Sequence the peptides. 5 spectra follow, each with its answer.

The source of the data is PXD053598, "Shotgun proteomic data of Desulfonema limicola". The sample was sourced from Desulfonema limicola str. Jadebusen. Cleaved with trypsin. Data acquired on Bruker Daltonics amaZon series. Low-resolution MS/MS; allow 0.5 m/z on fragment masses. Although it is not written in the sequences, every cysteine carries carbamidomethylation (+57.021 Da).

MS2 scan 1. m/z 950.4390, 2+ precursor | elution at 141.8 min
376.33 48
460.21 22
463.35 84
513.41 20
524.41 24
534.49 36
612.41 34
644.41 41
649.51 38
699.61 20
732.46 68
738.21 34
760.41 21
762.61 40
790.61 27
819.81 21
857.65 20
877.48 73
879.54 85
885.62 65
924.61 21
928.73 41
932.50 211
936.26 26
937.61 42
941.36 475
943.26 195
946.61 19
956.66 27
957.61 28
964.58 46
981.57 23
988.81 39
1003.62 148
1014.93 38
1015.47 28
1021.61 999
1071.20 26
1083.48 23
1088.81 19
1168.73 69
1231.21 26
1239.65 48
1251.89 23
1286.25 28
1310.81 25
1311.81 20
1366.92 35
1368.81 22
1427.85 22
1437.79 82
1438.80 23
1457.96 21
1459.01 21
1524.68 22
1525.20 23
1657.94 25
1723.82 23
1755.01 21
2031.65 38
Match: ELEAFAAFGSDLDASTQK
Confidence in the match: very high
Protein: ATP synthase subunit alpha (atpA, A0A975GEX2)
Fragment ions: y10+ = 1021.61; precursor-H2O++ = 941.36; y10-H2O+ = 1003.62; b8+ = 879.54; y4+ = 463.35; b14+ = 1437.79; y8+ = 877.48; y11+ = 1168.73; b7+ = 732.46; y12+ = 1239.65; y3+ = 376.33; y9+ = 964.58; b6-NH3+ = 644.41; y7+ = 762.61; y6+ = 649.51; y5+ = 534.49; y13+ = 1310.81; y16+ = 1657.94; b14+ iso1 = 1438.80; b15+ = 1524.68; y13+ iso1 = 1311.81; y9-H2O+ = 946.61

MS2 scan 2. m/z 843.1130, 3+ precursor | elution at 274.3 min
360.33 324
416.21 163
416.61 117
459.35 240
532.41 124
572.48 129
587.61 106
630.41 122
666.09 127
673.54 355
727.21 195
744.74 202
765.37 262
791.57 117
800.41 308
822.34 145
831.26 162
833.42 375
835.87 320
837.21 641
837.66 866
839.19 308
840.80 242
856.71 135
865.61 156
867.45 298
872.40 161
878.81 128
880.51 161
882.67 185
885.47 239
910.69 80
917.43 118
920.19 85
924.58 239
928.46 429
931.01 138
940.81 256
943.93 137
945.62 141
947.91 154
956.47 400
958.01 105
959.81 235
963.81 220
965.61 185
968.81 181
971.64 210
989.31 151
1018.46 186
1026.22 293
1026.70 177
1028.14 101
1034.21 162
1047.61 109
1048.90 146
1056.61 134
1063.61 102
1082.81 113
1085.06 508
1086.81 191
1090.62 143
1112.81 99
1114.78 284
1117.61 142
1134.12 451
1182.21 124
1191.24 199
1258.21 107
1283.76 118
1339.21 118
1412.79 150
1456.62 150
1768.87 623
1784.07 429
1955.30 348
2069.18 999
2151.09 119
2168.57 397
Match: MGKPLMIIAEDVDGEALATLVVNK
Confidence in the match: very high
Protein: Chaperonin GroEL (groL, A0A975BD65)
Fragment ions: b20+ = 2069.18; precursor-H2O+++ = 837.21; b21++ = 1085.06; b22++ = 1134.12; b17+ = 1784.07; b18++ or y9+ = 928.46; y6+ = 673.54; y3+ = 360.33; b16++ = 835.87; b15++ = 800.41; b20-H2O++ = 1026.22; y11+ = 1114.78; y4+ = 459.35; y7+ = 744.74; b23++ = 1191.24; b14-H2O++ = 727.21; y20-H2O++ = 1048.90; y16++ = 822.34; a8+ = 856.71; a10+ = 1056.61; y5+ = 572.48; b23-H2O++ = 1182.21; a6+ = 630.41; b15-H2O++ = 791.57; y9-H2O+ = 910.69

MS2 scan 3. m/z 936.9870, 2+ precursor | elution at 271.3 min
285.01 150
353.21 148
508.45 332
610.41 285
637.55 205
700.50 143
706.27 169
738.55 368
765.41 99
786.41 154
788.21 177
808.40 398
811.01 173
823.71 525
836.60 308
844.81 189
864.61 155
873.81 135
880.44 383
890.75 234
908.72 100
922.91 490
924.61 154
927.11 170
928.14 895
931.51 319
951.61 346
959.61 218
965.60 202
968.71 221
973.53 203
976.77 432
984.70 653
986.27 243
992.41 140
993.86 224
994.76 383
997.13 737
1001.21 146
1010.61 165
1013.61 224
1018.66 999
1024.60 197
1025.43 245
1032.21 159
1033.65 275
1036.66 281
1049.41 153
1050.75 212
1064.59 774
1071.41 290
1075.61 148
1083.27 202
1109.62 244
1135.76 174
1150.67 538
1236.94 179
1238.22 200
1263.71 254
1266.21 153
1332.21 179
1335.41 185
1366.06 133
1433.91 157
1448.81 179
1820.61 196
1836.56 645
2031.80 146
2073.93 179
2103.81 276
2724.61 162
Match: LIGGVAVINVGAATETEMK
Confidence in the match: very high
Protein: Chaperonin GroEL (groL, A0A975BD65)
Fragment ions: precursor-H2O++ = 928.14; b12+ = 1064.59; y11+ = 1150.67; b11-NH3+ = 976.77; y8+ = 880.44; y6+ = 738.55; y4+ = 508.45; b7+ = 610.41; y10+ = 1036.66; y12+ = 1263.71; b11+ = 993.86; y5+ = 637.55; b14+ = 1236.94; b16-H2O+ = 1448.81; b13+ = 1135.76; y14+ = 1433.91; b15+ = 1366.06; a10+ = 908.72

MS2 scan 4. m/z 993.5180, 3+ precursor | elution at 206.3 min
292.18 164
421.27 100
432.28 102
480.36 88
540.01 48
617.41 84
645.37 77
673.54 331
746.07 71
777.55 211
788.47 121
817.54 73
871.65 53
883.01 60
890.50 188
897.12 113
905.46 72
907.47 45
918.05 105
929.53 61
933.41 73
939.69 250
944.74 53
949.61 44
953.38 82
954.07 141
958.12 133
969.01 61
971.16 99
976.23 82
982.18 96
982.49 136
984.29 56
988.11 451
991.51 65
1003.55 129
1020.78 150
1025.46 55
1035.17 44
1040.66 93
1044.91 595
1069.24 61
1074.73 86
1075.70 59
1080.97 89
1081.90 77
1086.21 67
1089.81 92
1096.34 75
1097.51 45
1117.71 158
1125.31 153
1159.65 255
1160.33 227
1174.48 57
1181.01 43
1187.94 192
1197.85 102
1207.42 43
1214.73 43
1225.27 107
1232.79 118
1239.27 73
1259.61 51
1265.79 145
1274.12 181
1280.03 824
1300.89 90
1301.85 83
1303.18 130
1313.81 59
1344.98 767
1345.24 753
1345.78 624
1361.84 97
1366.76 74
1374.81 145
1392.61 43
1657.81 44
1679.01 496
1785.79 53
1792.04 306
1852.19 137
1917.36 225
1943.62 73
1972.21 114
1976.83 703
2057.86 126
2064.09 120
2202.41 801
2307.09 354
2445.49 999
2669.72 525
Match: YKELQDIIAILGMEELSEDDKLTVGR
Confidence in the match: very high
Protein: ATP synthase subunit beta (atpD, A0A975B4D3)
Fragment ions: y22+ = 2445.49; y23++ = 1280.03; y20+ = 2202.41; y19++ = 1044.91; y15+ = 1679.01; y6+ = 673.54; y16+ = 1792.04; b6+ = 777.55; b10+ = 1187.94; b7+ = 890.50; b22++ = 1274.12; b2+ = 292.18; b8+ = 1003.55; y7+ = 788.47; y11+ = 1232.79; y4+ = 432.28; b3+ = 421.27; y12+ = 1361.84; b11+ = 1300.89; b9+ = 1074.73; b11+ iso1 = 1301.85; y17++ = 953.38; b5-NH3+ = 645.37; b19++ = 1096.34; y13++ = 746.07; b9+ iso1 = 1075.70

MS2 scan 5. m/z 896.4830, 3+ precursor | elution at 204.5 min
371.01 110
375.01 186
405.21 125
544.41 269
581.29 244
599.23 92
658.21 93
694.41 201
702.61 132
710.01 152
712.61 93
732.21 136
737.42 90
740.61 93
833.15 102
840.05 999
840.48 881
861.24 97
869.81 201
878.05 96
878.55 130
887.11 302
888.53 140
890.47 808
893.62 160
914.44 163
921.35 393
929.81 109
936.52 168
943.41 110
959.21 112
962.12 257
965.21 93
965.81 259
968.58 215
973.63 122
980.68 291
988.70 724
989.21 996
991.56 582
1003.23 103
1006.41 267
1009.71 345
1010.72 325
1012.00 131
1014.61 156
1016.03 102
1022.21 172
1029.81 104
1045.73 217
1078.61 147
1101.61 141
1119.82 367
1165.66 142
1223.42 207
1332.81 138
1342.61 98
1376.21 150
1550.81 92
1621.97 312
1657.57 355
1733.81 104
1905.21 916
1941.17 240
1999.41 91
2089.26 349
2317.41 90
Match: ELQDIIAILGMEELSEDDKLTVGR
Confidence in the match: high
Protein: ATP synthase subunit beta (atpD, A0A975B4D3)
Fragment ions: y15++ = 840.05; y17+ = 1905.21; precursor-H2O+++ = 890.47; y18++ = 988.70; y10+ = 1119.82; y19+ = 2089.26; b9+ = 1009.71; y14+ = 1621.97; y22++ = 1223.42; y9-H2O+ = 1014.61; b6+ = 712.61; y21+ = 2317.41